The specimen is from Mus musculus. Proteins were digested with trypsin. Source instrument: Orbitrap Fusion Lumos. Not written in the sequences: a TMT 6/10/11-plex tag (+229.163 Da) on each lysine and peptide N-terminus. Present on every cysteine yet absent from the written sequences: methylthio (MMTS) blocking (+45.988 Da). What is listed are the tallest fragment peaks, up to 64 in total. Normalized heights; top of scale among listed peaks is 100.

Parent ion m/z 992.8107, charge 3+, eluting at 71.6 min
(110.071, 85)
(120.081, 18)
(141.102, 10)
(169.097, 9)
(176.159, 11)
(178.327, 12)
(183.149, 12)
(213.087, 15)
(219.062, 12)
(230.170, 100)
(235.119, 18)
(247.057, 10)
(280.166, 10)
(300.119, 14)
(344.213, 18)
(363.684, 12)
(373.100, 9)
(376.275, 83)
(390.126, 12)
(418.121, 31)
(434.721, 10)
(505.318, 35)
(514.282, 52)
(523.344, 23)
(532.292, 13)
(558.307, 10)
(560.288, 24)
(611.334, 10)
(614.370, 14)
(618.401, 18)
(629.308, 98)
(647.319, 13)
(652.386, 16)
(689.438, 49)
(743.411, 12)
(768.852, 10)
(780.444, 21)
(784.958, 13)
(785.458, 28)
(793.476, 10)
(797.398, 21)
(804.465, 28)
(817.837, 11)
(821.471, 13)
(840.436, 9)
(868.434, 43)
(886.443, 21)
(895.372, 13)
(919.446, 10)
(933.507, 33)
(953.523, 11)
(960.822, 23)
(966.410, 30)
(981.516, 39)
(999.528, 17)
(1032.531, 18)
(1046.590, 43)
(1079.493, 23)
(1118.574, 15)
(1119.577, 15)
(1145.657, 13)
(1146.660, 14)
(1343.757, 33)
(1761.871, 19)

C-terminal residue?
Residue: lysine (K).

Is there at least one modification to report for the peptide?
Yes, the peptide bears phosphorylation on S4.

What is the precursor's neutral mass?
Multiplying (m/z − 1.00728) by 3 gives a neutral mass of 2975.410 Da.

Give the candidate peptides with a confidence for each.
NSES(ph)PAAIHPCGNPTVIEDALEK
Est. probability: 99%
Not ruled out: nothing close

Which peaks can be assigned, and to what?
376.28: y1; 505.32: y2; 618.40: y3; 689.44: y4; 804.47: y5; 933.51: y6; 1046.59: y7; 1145.66: y8; 1343.76: y10; 344.21: b1; 560.29: b3; 895.37: b6; 966.41: b7; 1079.49: b8; 1032.53: y17-H2O++; 629.31: b4-H3PO4; 797.40: b6-H3PO4; 868.43: b7-H3PO4; 981.52: b8-H3PO4; 1118.57: b9-H3PO4; 532.29: a3; 141.10: int PA-CO; 169.10: int PA; 219.06: int PC-CO; 235.12: int HP; 247.06: int PC; 418.12: int PCGN; 110.07: immonium H; 230.17: whole tag; 1119.58: b9-H3PO4 13C; 1146.66: y8 13C